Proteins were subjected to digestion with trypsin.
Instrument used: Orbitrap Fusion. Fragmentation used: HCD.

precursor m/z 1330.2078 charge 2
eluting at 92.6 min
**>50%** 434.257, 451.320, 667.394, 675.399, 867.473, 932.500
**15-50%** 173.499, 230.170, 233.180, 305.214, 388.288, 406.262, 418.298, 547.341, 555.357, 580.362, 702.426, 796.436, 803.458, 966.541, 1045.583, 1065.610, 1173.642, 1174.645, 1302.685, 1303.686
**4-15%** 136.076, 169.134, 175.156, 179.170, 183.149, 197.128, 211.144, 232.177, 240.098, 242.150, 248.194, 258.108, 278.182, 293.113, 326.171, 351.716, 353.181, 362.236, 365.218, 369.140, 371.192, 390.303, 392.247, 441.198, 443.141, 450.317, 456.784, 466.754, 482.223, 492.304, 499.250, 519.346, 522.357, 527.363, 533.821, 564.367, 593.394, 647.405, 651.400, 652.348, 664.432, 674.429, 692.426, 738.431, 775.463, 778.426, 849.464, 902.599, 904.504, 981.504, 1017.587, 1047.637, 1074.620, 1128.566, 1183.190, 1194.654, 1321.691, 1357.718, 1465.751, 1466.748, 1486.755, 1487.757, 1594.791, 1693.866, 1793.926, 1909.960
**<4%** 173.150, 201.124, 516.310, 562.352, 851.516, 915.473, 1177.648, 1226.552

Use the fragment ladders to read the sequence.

The precursor has m/z 1330.2078 and charge 2+, which gives a neutral mass of 2658.401 Da.

y series (read from the C-terminus; start 19.018, water plus a proton):
y1 451.320: +432.302 = K(+304.21)
y2 580.362: +129.042 = E
y3 667.394: +87.032 = S
y4 796.436: +129.042 = E
y5 867.473: +71.037 = A
y6 966.541: +99.068 = V
y7 1065.610: +99.069 = V
y8 1194.654: +129.044 = E
y9 1357.718: +163.064 = Y
y10 1486.755: +129.037 = E
End of the y ladder to MH+: 1172.65 = an unresolved gap

b series, reading in from the N-terminus, initial value a proton (1.007):
b1 434.257: +433.250 = E with the terminal +304.21
b2 547.341: +113.084 = L/I
b3 675.399: +128.058 = Q
b4 803.458: +128.059 = Q
b5 932.500: +129.042 = E
b6 1045.583: +113.083 = L/I
b7 1173.642: +128.059 = Q
b8 1302.685: +129.043 = E
b9 1465.751: +163.066 = Y
b10 1594.791: +129.040 = E
b11 1693.866: +99.075 = V

Matched to (+304.21)-ELQQELQEYEVVAESEK(+304.21), 2658.389 Da calc. Telling L from I takes more than these masses.

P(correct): 90%
Identified fragments:
  451.320 y1 +K(+304.21)
  580.362 y2 +E
  667.394 y3 +S
  796.436 y4 +E
  867.473 y5 +A
  966.541 y6 +V
  1065.610 y7 +V
  1194.654 y8 +E
  1357.718 y9 +Y
  1486.755 y10 +E
  434.257 b1 +(+304.21)-E
  547.341 b2 +L
  675.399 b3 +Q
  803.458 b4 +Q
  932.500 b5 +E
  1045.583 b6 +L
  1173.642 b7 +Q
  1302.685 b8 +E
  1465.751 b9 +Y
  1594.791 b10 +E
  1693.866 b11 +V
  562.352 y2-H2O
  778.426 y4-H2O
  849.464 y5-H2O
  915.473 b5-NH3
  406.262 a1
  519.346 a2
  647.405 a3
  775.463 a4
  904.504 a5
  1017.587 a6
  1321.691 parent-NH3^2
  240.098 int(QE-H2O)
  242.150 int(LQ)
  258.108 int(QE)
  293.113 int(EY)
  353.181 int(QEL-H2O)
  371.192 int(QEL)
  499.250 int(LQQE)
  136.076 immonium Y
  305.214 tag ion
  1174.645 b7 isotope
  1303.686 b8 isotope
  1466.748 b9 isotope
  1487.757 y10 isotope